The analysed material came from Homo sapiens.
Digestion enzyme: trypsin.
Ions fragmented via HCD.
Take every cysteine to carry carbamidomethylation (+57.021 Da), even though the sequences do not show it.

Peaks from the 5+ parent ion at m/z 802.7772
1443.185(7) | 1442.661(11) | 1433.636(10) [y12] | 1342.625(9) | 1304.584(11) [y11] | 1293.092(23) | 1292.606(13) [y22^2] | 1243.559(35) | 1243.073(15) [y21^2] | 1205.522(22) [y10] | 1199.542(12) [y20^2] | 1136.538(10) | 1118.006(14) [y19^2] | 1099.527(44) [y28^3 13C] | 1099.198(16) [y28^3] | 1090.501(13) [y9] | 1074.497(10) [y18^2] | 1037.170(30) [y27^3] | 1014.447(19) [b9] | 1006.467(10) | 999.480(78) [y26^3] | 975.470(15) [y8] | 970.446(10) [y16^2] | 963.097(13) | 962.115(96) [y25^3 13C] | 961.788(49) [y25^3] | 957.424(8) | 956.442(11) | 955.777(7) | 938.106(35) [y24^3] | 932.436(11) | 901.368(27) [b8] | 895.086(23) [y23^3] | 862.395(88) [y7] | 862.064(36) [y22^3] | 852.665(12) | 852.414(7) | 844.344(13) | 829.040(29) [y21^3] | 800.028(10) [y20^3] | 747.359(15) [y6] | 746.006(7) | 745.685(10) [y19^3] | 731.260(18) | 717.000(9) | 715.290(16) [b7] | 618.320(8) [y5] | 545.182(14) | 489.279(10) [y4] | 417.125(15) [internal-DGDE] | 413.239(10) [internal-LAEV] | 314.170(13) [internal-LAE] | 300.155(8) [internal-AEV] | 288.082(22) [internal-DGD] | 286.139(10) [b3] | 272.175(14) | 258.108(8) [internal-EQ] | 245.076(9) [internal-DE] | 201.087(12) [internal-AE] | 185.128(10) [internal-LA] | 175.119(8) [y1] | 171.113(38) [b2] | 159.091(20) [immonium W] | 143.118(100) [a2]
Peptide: AVDGDEQWILAEVVSYSHATNKYEVDDIDEEGKER 0.99
Modifications: none; Elemental formula: C173H261N45O65; Matched intensity: 81%; From protein: SAGA-associated factor 29 (SGF29, Q96ES7); Location: 168-202; Measured neutral mass: 4008.850 Da